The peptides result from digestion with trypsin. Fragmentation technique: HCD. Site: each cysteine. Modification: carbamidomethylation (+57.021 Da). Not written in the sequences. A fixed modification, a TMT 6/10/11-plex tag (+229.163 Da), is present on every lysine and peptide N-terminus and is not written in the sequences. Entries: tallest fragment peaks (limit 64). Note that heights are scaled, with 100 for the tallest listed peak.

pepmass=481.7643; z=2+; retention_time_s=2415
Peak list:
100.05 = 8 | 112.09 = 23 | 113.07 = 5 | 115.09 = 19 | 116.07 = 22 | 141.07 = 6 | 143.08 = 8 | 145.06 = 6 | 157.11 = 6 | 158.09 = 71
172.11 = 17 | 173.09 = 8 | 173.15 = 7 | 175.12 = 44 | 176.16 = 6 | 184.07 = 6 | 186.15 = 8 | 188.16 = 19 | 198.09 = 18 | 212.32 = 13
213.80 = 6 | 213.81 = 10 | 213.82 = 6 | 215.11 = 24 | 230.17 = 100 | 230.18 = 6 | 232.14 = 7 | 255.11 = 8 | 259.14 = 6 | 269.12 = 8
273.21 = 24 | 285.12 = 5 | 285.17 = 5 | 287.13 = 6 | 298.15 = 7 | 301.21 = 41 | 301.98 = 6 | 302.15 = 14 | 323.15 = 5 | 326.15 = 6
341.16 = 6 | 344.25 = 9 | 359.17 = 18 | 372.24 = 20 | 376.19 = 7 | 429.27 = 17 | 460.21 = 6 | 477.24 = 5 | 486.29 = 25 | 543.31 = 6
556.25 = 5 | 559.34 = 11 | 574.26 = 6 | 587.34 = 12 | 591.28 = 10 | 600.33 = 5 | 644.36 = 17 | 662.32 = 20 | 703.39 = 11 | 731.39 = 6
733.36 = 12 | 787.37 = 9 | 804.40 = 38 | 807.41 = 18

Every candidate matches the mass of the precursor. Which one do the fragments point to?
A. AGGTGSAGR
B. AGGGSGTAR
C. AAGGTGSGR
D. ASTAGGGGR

Candidate C, AAGGTGSGR. Per candidate, the matched b and y ions number 5 for A, 3 for B, 13 for C and 5 for D.

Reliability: secure, 99%
Fragment matches: 175.12: y1; 232.14: y2; 376.19: y4; 477.24: y5; 591.28: y7; 662.32: y8; 301.21: b1; 372.24: b2; 429.27: b3; 486.29: b4; 587.34: b5; 644.36: b6; 731.39: b7; 157.11: y1-H2O; 158.09: y1-NH3; 215.11: y2-NH3; 302.15: y3-NH3; 359.17: y4-NH3; 460.21: y5-NH3; 574.26: y7-NH3; 273.21: a1; 344.25: a2; 559.34: a5; 703.39: a7; 145.06: int. GS; 287.13: int. AGGT; 112.09: Imm-R-NH3; 230.17: cleaved tag